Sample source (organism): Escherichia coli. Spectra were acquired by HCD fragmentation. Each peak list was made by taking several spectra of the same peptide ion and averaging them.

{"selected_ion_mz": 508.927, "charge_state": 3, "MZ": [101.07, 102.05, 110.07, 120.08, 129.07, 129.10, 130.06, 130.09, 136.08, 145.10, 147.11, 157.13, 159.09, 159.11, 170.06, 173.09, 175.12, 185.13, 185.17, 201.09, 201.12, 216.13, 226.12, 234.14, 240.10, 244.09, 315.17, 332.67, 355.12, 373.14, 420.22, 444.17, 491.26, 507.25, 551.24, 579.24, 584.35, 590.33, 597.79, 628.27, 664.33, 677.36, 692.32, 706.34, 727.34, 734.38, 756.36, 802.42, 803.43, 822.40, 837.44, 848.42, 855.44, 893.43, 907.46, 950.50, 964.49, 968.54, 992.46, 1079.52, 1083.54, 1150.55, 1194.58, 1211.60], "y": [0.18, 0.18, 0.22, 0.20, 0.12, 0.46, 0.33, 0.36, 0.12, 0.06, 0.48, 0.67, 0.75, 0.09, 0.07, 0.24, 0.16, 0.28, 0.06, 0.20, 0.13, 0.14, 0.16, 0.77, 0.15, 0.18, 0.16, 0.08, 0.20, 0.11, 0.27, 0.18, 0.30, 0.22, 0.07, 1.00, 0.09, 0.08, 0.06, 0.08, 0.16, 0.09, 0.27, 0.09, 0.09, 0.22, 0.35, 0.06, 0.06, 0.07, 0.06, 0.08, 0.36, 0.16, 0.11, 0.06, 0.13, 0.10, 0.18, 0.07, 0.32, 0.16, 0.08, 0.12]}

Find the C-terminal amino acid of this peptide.
Lysine, written K.

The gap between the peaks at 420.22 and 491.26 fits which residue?
Gap: 71.04 | Match: alanine (A) | Residue mass: 71.04

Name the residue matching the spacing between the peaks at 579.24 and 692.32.
The spacing of 113.08 matches leucine or isoleucine (L/I), whose residue mass is 113.08.

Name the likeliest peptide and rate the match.
LAEQDIVGSVAWSK with a sodium ion in place of a proton (+21.982 Da) (unlocalised) (0.99)

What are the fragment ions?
{"imm. Q": 101.07, "imm. E": 102.05, "y1-H2O": 129.10, "y1-NH3": 130.09, "y1": 147.11, "a2": 157.13, "imm. W": 159.09, "int. AE-CO": 173.09, "b2": 185.13, "int. AE": 201.09, "y2-H2O": 216.13, "y2": 234.14, "int. GSVA": 315.17, "y3": 420.22, "y4": 491.26, "a5": 551.24, "b5": 579.24, "y5": 590.33, "y11-NH3^2": 597.79, "a6": 664.33, "y6": 677.36, "b6": 692.32, "y13^2": 706.34, "y7": 734.38, "b8": 848.42, "y10": 1083.54, "y11-NH3": 1194.58, "y11": 1211.60}